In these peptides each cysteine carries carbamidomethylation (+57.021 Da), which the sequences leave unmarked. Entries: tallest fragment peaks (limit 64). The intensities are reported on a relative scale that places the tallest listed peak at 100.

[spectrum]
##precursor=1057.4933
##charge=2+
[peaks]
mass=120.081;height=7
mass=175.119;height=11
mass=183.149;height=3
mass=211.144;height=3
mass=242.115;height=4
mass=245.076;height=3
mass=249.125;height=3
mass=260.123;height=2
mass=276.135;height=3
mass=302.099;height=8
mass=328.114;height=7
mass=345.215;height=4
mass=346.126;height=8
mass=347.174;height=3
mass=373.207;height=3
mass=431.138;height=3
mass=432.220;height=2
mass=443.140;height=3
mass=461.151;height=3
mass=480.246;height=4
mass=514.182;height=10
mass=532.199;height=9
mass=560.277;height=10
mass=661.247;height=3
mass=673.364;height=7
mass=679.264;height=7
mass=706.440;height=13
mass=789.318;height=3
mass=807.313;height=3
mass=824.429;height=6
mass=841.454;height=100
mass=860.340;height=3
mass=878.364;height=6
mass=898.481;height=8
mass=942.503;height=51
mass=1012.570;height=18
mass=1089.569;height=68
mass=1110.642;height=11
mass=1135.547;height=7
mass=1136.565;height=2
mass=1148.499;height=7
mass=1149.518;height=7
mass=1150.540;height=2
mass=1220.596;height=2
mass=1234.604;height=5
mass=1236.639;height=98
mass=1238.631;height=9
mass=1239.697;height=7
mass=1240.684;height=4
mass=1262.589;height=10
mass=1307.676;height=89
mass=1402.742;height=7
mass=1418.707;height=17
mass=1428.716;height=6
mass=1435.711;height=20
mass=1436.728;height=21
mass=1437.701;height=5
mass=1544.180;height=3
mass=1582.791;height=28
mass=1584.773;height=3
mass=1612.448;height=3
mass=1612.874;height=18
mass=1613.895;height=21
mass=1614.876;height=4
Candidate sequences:
* ADDETFQAFFTPALQQER [0.99]
Calculated mass: 2112.9752 Da | Precursor mass error: -1.5 ppm | Intensity explained: 71% | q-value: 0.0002 | Protein match: Supervillin-like (LOC113501174, A0A7E5WBG7) | Measured neutral mass: 2112.972 Da
What each peak is: 120.08 = F immonium, 175.12 = y(1), 245.08 = int DE, 249.13 = int TF, 276.14 = int FQ, 302.10 = b(3), 328.11 = int DET-H2O, 346.13 = int DET, 347.17 = int FQA, 431.14 = b(4), 432.22 = y(3), 461.15 = int DDET, 514.18 = b(5)-H2O, 560.28 = y(4), 661.25 = b(6)-H2O, 673.36 = y(5), 679.26 = b(6), 789.32 = b(7)-H2O, 807.31 = b(7), 824.43 = y(7)-NH3, 841.45 = y(7), 860.34 = b(8)-H2O, 878.36 = b(8), 942.50 = y(8), 1089.57 = y(9), 1236.64 = y(10), 1307.68 = y(11), 1418.71 = y(12)-NH3, 1435.71 = y(12), 1582.79 = y(13)

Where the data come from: The study's record names Spodoptera frugiperda and Trichoplusia ni. Sample conditions: strain: High Five; material: cells; extract: tryptic peptides, high pH reversed-phase prefractionated; method: MaxQuant Andromeda peak list, HCD FTMS. The protein sample was treated with trypsin for digestion. These are deconvoluted peaks, so an ion of higher charge, the precursor included, can appear at its 1+ m/z.